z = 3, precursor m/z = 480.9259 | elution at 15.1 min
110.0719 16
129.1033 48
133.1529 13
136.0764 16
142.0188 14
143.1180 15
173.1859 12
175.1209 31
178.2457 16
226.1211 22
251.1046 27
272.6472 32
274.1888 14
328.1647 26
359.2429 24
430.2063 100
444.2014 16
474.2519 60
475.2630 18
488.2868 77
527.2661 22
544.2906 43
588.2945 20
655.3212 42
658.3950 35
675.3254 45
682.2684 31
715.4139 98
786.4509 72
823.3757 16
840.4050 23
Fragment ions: 175.1209 (y1); 226.1211 (internal PQ); 328.1647 (b6^2); 359.2429 (y3); 430.2063 (b4); 488.2868 (y4); 527.2661 (b5); 655.3212 (b6); 658.3950 (y6); 715.4139 (y7); 786.4509 (y8); 823.3757 (b9-NH3); 840.4050 (b9)
Best hit: SRADPQAGGIEALR 99%
PTMs: none
Elemental formula: C59H101N21O21
Error: +5.4 ppm
Cleavages seen: 9 of 13
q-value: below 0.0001
Source protein: GTPase (C3Y92_08865, A0A4P6HMW0)
Measured neutral mass: 1439.756 Da

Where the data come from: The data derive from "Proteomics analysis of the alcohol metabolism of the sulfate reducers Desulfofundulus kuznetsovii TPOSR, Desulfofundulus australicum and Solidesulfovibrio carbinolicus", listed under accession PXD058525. The peptides result from digestion with trypsin. Acquired on Orbitrap Exploris 480 with HCD.